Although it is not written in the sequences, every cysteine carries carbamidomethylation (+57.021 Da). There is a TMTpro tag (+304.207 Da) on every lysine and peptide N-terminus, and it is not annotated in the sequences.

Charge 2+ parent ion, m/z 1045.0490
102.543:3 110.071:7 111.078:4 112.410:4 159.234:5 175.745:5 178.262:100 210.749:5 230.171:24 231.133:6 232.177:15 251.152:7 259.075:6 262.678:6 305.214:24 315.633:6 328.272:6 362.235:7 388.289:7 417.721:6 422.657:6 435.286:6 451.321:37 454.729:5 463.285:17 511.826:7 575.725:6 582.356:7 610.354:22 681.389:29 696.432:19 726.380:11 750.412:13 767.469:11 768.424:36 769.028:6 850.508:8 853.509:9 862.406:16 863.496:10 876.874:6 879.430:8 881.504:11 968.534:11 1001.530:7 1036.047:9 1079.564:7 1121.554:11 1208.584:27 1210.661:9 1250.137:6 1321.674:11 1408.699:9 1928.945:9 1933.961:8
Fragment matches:
451.32 → y1 +K
726.38 → y3 +CD
879.43 → y4 +H[+15.9949]
1121.55 → y6 +EL
1208.58 → y7 +S
1321.67 → y8 +L
1408.70 → y9 +S
362.24 → b1 +G
463.29 → b2 +T
610.35 → b3 +F
681.39 → b4 +A
768.42 → b5 +S
881.50 → b6 +L
968.53 → b7 +S
1210.66 → b9 +EL
862.41 → y4-NH3
750.41 → b5-H2O
863.50 → b6-H2O
1079.56 → b8-H2O
435.29 → a2
582.36 → a3
853.51 → a6
1036.05 → parent-H2O^2
110.07 → imm(H)
305.21 → whole tag
Top hit: GTFASLSELH[+15.9949]CDK (highly likely, 90%)
Mods: oxidation on H10
Formula: C78[13C]14H147N19[15N]4O29S
Matched intensity: 53%
Cleavages seen: 10 of 12
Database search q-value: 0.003

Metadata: Sample from Mus musculus. Cleavage enzyme: trypsin. Note that the data were acquired on Orbitrap Fusion Lumos with HCD fragmentation.